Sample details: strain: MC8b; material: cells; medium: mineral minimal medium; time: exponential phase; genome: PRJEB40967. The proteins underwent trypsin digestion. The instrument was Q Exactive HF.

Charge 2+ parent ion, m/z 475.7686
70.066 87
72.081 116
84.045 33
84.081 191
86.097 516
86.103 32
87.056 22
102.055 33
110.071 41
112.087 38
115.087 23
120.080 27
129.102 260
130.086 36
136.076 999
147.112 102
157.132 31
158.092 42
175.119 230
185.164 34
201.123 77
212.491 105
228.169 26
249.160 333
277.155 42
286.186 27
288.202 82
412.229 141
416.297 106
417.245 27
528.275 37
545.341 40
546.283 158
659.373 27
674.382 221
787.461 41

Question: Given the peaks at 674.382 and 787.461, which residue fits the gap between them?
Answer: A residue mass of 113.084, that of leucine or isoleucine (L/I), matches the observed gap of 113.079.

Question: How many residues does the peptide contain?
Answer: The peptide is 7 residues long.

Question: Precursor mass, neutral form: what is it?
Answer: Evaluating 2 × (m/z − 1.00728) gives 949.523 Da.

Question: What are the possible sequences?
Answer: YLEEIRK (prob. 99%)

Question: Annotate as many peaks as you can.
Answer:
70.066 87 n/a
72.081 116 n/a
84.045 33 immonium E-H2O
84.081 191 immonium K-NH3
86.097 516 immonium L/I
86.103 32 n/a
87.056 22 n/a
102.055 33 immonium E
110.071 41 n/a
112.087 38 immonium R-NH3
115.087 23 n/a
120.080 27 n/a
129.102 260 y1-H2O
130.086 36 y1-NH3
136.076 999 immonium Y
147.112 102 y1
157.132 31 n/a
158.092 42 n/a
175.119 230 n/a
185.164 34 n/a
201.123 77 n/a
212.491 105 n/a
228.169 26 n/a
249.160 333 a2
277.155 42 b2
286.186 27 y2-NH3
288.202 82 n/a
412.229 141 n/a
416.297 106 y3
417.245 27 n/a
528.275 37 internal EEIR
545.341 40 y4
546.283 158 n/a
659.373 27 n/a
674.382 221 y5
787.461 41 y6

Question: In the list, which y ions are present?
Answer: y1, y3, y4, y5 and y6.

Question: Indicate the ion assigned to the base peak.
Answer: The peak at m/z 136.076 belongs to immonium Y, i.e. the immonium ion of tyrosine.

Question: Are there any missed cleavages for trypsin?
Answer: The peptide has 1, after R6.

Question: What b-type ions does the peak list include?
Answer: b2.